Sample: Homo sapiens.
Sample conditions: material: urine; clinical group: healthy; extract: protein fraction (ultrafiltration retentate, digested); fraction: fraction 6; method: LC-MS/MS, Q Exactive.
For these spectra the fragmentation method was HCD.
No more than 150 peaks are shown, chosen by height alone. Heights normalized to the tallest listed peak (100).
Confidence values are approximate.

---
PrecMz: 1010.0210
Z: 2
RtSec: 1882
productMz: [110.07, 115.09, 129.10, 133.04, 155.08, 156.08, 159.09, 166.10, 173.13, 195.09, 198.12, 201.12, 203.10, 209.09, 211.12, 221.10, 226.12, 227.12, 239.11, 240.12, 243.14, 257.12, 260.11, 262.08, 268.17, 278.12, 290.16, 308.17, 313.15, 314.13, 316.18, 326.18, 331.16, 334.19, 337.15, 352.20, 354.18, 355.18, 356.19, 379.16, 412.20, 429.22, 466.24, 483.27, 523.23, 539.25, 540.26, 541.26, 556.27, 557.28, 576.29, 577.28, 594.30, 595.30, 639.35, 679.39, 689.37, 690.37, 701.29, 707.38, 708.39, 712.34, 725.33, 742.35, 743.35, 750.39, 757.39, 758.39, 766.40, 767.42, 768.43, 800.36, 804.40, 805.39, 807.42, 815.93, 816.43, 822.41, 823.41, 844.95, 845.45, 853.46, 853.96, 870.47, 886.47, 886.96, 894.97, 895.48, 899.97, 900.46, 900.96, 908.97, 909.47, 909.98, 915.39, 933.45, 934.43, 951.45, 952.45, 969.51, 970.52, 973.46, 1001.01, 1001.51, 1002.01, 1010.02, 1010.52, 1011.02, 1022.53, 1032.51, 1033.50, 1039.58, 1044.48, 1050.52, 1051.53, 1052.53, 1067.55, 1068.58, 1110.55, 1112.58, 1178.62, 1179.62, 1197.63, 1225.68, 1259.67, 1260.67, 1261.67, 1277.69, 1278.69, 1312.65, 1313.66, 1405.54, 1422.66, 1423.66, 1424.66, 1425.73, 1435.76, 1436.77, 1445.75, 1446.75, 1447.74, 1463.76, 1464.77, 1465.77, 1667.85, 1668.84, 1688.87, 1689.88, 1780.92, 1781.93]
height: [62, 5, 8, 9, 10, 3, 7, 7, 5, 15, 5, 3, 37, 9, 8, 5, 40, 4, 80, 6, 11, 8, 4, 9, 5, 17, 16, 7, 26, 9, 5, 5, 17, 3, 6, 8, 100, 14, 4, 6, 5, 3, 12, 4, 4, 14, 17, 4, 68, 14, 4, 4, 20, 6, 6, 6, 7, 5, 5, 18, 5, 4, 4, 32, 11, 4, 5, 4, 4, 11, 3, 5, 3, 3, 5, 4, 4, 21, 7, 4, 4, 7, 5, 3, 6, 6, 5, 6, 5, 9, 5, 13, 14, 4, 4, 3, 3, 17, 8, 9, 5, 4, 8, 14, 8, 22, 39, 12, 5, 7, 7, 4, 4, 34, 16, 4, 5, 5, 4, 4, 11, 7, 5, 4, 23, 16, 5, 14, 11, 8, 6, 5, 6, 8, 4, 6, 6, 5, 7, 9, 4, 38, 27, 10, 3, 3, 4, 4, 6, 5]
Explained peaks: 203.10 -> y2 | 331.16 -> y3 | 556.27 -> y5 | 742.35 -> y6 | 969.51 -> y8 | 1068.58 -> y9 | 1197.63 -> y10 | 1312.65 -> y11 | 1425.73 -> y12 | 1667.85 -> y14 | 1780.92 -> y15 | 239.11 -> b2 | 352.20 -> b3 | 466.24 -> b4 | 594.30 -> b5 | 707.38 -> b6 | 822.41 -> b7 | 951.45 -> b8 | 1050.52 -> b9 | 1178.62 -> b10 | 1277.69 -> b11 | 639.35 -> b11++ | 1463.76 -> b12 | 1688.87 -> b14 | 908.97 -> b15++ | 313.15 -> y3-H2O | 539.25 -> y5-NH3 | 725.33 -> y6-NH3 | 221.10 -> b2-H2O | 334.19 -> b3-H2O | 576.29 -> b5-H2O | 689.37 -> b6-H2O | 804.40 -> b7-H2O | 805.39 -> b7-NH3 | 933.45 -> b8-H2O | 934.43 -> b8-NH3 | 1032.51 -> b9-H2O | 1259.67 -> b11-H2O | 1445.75 -> b12-H2O | 1446.75 -> b12-NH3 | 899.97 -> b15-H2O++ | 900.46 -> b15-NH3++ | 211.12 -> a2 | 679.39 -> a6 | 1022.53 -> a9 | 1435.76 -> a12 | 1001.01 -> parent-H2O++ | 1001.51 -> parent-NH3++ | 1010.02 -> parent++ | 198.12 -> PQ-CO internal | 226.12 -> PQ internal | 257.12 -> QQ internal | 354.18 -> PQQ internal | 356.19 -> LNQ internal | 412.20 -> WPQ internal | 540.26 -> WPQQ internal | 110.07 -> immonium H | 159.09 -> immonium W | 227.12 -> PQ internal isotope | 240.12 -> b2 isotope | 355.18 -> PQQ internal isotope | 541.26 -> WPQQ internal isotope | 557.28 -> y5 isotope | 595.30 -> b5 isotope | 708.39 -> b6 isotope | 743.35 -> y6 isotope | 823.41 -> b7 isotope | 900.96 -> b15-NH3++ isotope | 909.47 -> b15++ isotope | 909.98 -> b15++ 2nd isotope | 952.45 -> b8 isotope | 970.52 -> y8 isotope | 1002.01 -> parent-NH3++ isotope | 1010.52 -> parent++ isotope | 1011.02 -> parent++ 2nd isotope | 1051.53 -> b9 isotope | 1052.53 -> b9 2nd isotope | 1179.62 -> b10 isotope | 1260.67 -> b11-H2O isotope | 1261.67 -> b11-H2O 2nd isotope | 1278.69 -> b11 isotope | 1313.66 -> y11 isotope | 1436.77 -> a12 isotope | 1447.74 -> b12-NH3 isotope | 1464.77 -> b12 isotope | 1465.77 -> b12 2nd isotope | 1689.88 -> b14 isotope | 1781.93 -> y15 isotope
Likeliest peptide: HTLNQIDEVKVWPQQPS, confident, 99%
PTMs: none; Precursor error: +2.6 ppm; Share of listed intensity explained: 77%; Bonds covered: 13 of 16; Protein: Alpha-2-HS-glycoprotein (AHSG, P02765); Protein's organism: Homo sapiens; Measured neutral mass: 2018.027 Da